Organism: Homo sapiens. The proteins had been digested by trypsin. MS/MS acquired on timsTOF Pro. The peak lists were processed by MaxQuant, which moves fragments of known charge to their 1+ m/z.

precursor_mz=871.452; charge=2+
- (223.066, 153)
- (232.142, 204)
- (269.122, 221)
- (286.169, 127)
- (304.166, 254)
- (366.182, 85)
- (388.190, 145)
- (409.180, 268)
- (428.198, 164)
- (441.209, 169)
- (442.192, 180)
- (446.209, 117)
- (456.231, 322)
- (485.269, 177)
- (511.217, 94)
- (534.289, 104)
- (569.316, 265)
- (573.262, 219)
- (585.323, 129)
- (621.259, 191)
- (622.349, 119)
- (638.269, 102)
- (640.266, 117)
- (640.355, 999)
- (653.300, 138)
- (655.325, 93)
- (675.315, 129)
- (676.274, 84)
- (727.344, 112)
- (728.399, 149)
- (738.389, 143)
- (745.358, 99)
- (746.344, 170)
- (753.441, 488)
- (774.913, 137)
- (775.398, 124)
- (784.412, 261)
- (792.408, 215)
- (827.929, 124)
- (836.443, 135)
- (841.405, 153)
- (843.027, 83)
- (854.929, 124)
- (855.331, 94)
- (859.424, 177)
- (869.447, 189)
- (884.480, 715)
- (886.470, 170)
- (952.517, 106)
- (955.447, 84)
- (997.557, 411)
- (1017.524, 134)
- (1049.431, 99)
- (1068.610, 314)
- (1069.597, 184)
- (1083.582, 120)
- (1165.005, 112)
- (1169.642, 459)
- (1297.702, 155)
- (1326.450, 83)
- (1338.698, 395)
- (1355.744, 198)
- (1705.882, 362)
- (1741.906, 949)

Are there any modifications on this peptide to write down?
Negative.

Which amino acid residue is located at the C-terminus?
Arginine (R).

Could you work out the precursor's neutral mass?
The calculation (m/z − 1.00728) × 2 returns 1740.889 Da.

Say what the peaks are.
y2 (232.142); b3-H2O (269.122); b4 (388.190); y4 (456.231); y5 (569.316); b6 (573.262); y11(2+) (585.323); y6-H2O (622.349); y6 (640.355); b8-H2O (727.344); y14(2+) (728.399); b8 (745.358); y7 (753.441); b16-H2O(2+) (775.398); b16(2+) (784.412); y15(2+) (792.408); b9-NH3 (841.405); y8 (884.480); y9 (997.557); y10 (1068.610); y11 (1169.642); y12 (1297.702); parent (1741.906)

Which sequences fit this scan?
{"ASQTGQTALMLAISHGR": "99%"}

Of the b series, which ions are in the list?
b4, b6, b8 and b16.